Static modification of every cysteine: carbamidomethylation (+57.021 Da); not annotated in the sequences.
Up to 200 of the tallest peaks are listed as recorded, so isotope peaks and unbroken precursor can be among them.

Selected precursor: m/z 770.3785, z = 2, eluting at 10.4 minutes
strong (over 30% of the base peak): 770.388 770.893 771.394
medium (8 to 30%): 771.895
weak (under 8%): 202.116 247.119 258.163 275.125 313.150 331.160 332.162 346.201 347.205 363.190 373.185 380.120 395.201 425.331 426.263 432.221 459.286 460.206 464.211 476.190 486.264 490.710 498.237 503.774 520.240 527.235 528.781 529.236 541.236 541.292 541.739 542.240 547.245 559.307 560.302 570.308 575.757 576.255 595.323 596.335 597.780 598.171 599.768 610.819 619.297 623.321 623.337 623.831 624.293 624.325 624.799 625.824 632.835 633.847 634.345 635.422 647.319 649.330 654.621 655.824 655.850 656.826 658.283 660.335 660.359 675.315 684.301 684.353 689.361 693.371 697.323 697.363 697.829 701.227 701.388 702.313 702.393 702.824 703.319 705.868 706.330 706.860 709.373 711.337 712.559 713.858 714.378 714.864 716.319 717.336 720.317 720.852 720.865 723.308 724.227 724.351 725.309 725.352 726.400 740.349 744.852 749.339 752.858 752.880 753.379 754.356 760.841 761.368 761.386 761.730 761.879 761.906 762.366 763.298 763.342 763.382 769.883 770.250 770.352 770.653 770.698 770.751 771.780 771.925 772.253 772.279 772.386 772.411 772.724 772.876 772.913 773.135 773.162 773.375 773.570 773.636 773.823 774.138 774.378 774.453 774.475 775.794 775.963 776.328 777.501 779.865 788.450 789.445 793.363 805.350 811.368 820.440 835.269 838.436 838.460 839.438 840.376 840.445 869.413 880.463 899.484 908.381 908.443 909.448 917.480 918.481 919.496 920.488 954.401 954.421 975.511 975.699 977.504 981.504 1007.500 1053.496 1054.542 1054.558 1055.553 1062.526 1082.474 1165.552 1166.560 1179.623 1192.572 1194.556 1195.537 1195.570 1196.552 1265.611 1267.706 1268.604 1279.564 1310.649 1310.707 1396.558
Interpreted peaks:
y3 +AQK 346.201
y4 +L 459.286
y6 +NQ 701.388
y7 +H 838.436
y8 +H 975.511
y9 +S 1062.526
y11 +TF 1310.649
y11^2 655.824
b3 +TQT 331.160
b6 +FSH 702.313
b9^2 +HNQ 541.236
b10 +L 1194.556
b10^2 597.780
b11 +A 1265.611
b12^2 +Q 697.323
y5-NH3 570.308
y6-NH3 684.353
y10-NH3 1192.572
y11-NH3^2 647.319
y12-NH3^2 711.337
b3-H2O 313.150
b4-H2O 460.206
b5-H2O 547.245
b6-H2O 684.301
b11-H2O^2 624.293
a2 202.116
a10 1166.560
prec-H2O^2 761.386
internal-QTFS 464.211
b9^2 M+1 541.739
b9^2 M+2 542.240
b11-H2O^2 M+1 624.799
b12^2 M+1 697.829
b6 M+1 703.319
y7 M+1 839.438
ID: TQTFSHHNQLAQK 99%
Elemental formula: C66H102N22O21; Error: -10.7 ppm; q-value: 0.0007; Precursor neutral mass: 1538.742 Da; Specificity: one end was not made by the enzyme

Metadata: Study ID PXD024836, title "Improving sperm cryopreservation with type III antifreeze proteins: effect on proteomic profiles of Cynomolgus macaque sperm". Sample details: organism: Macaca fascicularis; material: sperm. The peptides result from digestion with trypsin. For these measurements the instrument was timsTOF Pro.